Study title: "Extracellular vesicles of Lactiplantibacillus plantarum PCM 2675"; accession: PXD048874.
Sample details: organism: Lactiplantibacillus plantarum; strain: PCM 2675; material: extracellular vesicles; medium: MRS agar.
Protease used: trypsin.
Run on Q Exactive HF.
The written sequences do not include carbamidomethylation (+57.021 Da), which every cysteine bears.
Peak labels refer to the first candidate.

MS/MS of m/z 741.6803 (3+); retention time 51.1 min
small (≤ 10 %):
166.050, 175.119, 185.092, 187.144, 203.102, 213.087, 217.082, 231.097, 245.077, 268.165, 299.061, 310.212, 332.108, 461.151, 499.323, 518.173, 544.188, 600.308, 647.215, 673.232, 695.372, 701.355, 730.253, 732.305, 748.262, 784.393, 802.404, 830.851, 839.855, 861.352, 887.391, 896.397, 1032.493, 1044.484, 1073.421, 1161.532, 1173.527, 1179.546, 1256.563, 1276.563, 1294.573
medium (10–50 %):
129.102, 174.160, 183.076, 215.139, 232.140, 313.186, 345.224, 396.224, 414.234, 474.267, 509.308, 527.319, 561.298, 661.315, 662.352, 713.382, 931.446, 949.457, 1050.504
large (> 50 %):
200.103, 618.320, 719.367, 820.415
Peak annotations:
mz,ion
175.119,y(1) +R
232.140,y(2) +G
345.224,y(3) +I
474.267,y(4) +E
561.298,y(5) +S
618.320,y(6) +G
719.367,y(7) +T
820.415,y(8) +T
949.457,y(9) +E
1050.504,y(10) +T
1179.546,y(11) +E
1294.573,y(12) +D
200.103,b(2) +AQ
313.186,b(3) +I
414.234,b(4) +T
527.319,b(5) +L
713.382,b(7) +GE
1044.484,b(10) +SED
1173.527,b(11) +E
600.308,y(6)-H2O
701.355,y(7)-H2O
802.404,y(8)-H2O
931.446,y(9)-H2O
1032.493,y(10)-H2O
1161.532,y(11)-H2O
1276.563,y(12)-H2O
839.855,y(16)-H2O 2+
896.397,y(17)-H2O 2+
183.076,b(2)-NH3
396.224,b(4)-H2O
509.308,b(5)-H2O
695.372,b(7)-H2O
1256.563,b(12)-H2O
499.323,a(5)
185.092,internal TT-H2O
187.144,internal IT-CO
203.102,internal TT
213.087,internal ET-H2O
215.139,internal IT
217.082,internal ES
231.097,internal ET
245.077,internal ED
332.108,internal SED
461.151,internal ESED
Candidates, best first:
  AQITLGESEDETETTGSEIGR (99%)
Molecular formula: C89H147N25O41 | Monoisotopic mass: 2222.0186 Da | Explained intensity: 84% | Bond coverage: 17 of 20 | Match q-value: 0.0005